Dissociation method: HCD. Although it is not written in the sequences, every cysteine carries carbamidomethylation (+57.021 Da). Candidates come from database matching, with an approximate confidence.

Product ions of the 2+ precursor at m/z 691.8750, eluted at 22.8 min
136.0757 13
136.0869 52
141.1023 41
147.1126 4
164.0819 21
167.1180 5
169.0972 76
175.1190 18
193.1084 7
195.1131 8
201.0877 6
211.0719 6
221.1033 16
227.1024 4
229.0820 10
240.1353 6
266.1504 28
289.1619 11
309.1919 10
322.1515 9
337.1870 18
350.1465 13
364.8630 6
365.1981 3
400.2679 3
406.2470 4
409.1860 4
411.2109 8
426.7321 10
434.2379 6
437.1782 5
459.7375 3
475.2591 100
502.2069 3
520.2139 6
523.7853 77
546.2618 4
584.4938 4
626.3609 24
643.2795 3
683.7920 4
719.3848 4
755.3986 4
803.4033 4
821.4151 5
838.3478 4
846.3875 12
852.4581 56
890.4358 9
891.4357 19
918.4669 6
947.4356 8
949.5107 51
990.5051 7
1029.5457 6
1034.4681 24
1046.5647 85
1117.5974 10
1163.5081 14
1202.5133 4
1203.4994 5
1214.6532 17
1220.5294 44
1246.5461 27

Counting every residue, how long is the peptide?
13 amino acid residues.

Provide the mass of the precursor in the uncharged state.
In daltons, 1381.735, from (m/z − 1.00728) × 2.

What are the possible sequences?
1. PAPAPPPEPERPK	very strong, 99%

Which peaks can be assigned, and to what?
475.2591 y8++, 1046.5647 y9, 523.7853 y9++, 169.0972 b2, 852.4581 y7, 949.5107 y8, 141.1023 a2, 266.1504 b3, 626.3609 y5, 337.1870 b4, 1214.6532 y11, 426.7321 y7++, 309.1919 a4, 1117.5974 y10, 195.1131 internal PP, 1029.5457 y9-NH3, 434.2379 b5, 240.1353 internal APA, 167.1180 internal PP-CO, 406.2470 a5, 755.3986 y6, 147.1126 y1, 227.1024 internal PE, 400.2679 y3

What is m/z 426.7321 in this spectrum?
m/z 426.7321 corresponds to y7++, i.e. the last 7 residues (PEPERPK), charge 2+.

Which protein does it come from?
Myosin light chain 3 (MYL3, P08590), residues 21 to 33.